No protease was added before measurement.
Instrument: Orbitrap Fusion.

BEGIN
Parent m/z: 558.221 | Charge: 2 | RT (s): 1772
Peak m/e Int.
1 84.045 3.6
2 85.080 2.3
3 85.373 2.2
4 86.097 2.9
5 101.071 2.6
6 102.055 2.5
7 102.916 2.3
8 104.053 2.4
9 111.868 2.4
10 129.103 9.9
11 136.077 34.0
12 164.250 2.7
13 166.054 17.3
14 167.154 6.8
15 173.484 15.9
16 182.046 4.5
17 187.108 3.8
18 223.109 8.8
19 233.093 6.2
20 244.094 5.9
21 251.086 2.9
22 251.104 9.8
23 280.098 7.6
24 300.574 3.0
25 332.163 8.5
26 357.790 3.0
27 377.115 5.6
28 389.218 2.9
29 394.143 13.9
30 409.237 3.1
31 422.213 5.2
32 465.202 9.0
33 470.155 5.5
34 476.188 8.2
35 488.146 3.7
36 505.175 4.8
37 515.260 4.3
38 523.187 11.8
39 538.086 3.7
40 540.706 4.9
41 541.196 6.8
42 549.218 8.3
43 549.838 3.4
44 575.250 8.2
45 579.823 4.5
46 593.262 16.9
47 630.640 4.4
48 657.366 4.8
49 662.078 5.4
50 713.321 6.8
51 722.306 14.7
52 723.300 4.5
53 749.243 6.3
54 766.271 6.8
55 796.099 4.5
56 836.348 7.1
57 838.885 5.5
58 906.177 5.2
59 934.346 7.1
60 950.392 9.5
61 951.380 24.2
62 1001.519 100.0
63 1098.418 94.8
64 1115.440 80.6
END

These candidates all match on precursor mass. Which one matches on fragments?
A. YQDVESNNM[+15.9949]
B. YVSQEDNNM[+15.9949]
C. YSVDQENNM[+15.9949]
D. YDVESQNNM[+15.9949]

Candidate C: YSVDQENNM[+15.9949]. b and y ion matches: 6 for A, 7 for B, 11 for C and 6 for D.

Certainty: very strong, 99%
Annotation:
p+: 1115.44
imm(Y): 136.08
y1+: 166.05
b5+: 593.26
b6+: 722.31
y3+: 394.14
y4+: 523.19
b2+: 251.10
b8+: 950.39
b4+: 465.20
a2+: 223.11
b3-H2O+: 332.16
p-H2O++: 549.22
b5-H2O+: 575.25
y2+: 280.10
b7+: 836.35
y6+: 766.27
y6-NH3+: 749.24
b2-H2O+: 233.09
y3-NH3+: 377.12
y4-H2O+: 505.18
imm(E-H2O): 84.05
imm(Q): 101.07
imm(E): 102.06
imm(M): 104.05